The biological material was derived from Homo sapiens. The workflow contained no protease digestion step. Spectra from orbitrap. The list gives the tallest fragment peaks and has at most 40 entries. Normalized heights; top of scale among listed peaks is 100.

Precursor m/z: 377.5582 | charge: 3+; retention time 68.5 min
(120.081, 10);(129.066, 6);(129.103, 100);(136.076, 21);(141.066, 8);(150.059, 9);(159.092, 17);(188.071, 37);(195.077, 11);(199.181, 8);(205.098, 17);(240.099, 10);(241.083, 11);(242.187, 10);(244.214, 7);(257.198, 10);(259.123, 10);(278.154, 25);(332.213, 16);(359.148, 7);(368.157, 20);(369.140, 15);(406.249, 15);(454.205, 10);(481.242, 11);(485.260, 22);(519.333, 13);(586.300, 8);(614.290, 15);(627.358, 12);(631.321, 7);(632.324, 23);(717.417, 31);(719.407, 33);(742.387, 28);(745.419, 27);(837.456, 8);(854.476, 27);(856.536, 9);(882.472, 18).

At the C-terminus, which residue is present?
Methionine, written M.

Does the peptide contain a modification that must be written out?
No, nothing to report.

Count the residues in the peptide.
Its length is 9 residues.

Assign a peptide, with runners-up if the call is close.
QEQLLLKKM
Chance of being right: 99%

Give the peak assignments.
150.06	y1
240.10	b2-H2O
241.08	b2-NH3
278.15	y2
368.16	b3-H2O
369.14	b3-NH3
406.25	y3
481.24	b4-H2O
519.33	y4
856.54	y7-NH3